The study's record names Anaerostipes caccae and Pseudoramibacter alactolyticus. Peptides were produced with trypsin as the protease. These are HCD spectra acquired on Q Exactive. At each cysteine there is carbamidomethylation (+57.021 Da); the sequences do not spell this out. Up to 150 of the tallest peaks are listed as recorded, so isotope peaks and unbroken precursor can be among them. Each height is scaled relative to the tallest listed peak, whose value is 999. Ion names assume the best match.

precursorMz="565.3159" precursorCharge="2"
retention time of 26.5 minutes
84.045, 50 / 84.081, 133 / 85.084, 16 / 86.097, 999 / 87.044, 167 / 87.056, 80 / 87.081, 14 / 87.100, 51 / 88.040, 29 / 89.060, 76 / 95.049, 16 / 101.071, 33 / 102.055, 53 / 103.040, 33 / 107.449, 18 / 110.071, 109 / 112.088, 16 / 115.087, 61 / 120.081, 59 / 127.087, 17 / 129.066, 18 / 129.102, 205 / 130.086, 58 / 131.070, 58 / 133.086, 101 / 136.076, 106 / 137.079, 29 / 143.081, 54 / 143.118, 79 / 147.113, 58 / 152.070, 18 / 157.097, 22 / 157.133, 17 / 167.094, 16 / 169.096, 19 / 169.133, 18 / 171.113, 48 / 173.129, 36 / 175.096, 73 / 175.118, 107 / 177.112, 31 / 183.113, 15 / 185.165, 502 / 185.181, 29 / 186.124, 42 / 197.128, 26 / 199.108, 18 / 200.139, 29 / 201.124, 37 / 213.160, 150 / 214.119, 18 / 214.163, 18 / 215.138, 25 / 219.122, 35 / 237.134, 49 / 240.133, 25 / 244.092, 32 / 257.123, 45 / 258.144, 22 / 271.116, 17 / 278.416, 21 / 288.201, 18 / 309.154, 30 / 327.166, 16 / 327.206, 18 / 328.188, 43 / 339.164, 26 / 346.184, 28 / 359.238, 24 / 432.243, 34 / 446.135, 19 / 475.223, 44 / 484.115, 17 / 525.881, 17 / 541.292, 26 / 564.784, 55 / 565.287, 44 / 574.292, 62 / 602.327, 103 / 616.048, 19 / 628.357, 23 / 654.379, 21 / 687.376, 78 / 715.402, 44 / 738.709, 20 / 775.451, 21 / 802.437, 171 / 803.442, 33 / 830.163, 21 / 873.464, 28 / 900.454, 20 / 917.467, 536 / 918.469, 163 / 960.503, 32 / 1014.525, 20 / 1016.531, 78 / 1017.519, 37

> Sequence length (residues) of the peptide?
10 amino acid residues.

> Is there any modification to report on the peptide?
No, nothing to report.

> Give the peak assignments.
[(175.118, "y1 +R"), (288.201, "y2 +I"), (359.238, "y3 +A"), (602.327, "y5 +NE"), (715.402, "y6 +L"), (802.437, "y7 +S"), (917.467, "y8 +D"), (1016.531, "y9 +V"), (213.160, "b2 +IV"), (328.188, "b3 +D"), (900.454, "y8-NH3"), (185.165, "a2"), (173.129, "int SL-CO"), (183.113, "int SL-H2O"), (201.124, "int SL"), (244.092, "int NE"), (84.045, "immonium E-H2O"), (86.097, "immonium L/I"), (87.056, "immonium N"), (88.040, "immonium D"), (102.055, "immonium E"), (112.088, "immonium R-NH3"), (214.163, "b2 iso1"), (803.442, "y7 iso1"), (918.469, "y8 iso1")]

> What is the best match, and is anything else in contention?
IVDSLNEAIR
Chance of being right: 99%

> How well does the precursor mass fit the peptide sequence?
theoretical_mz=565.3142; error=+3.0 ppm.